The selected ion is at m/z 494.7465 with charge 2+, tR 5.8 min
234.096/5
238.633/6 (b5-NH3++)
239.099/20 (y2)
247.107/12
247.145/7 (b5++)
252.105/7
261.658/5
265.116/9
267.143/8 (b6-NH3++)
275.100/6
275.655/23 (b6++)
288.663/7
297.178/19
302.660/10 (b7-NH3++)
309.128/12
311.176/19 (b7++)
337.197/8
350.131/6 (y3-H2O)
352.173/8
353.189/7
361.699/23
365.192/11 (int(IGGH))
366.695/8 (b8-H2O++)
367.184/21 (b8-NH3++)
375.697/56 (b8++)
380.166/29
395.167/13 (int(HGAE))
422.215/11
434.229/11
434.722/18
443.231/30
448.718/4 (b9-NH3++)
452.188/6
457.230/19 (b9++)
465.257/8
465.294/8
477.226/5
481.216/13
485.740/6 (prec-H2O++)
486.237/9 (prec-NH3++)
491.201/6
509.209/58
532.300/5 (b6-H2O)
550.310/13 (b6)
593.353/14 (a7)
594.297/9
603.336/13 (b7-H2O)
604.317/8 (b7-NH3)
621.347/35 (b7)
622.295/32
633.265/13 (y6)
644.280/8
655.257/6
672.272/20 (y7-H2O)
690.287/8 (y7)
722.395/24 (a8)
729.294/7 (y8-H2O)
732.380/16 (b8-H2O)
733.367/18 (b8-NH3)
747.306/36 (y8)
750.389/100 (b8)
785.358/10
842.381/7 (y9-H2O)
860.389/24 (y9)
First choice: KIGGHGAEYG (prob. 99%)
Mods: none | Molecular formula: C43H65N13O14 | Theoretical neutral mass: 987.4774 Da | Explained intensity: 60% | Neutral mass: 987.478 Da | Residues the ladder does not order: none

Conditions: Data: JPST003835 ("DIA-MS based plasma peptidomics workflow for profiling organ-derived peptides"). The sample comes from Mus musculus. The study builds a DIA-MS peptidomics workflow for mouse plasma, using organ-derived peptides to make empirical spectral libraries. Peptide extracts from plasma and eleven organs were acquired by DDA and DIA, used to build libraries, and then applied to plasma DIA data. Protease: none. Mass spectrometer: timsTOF HT.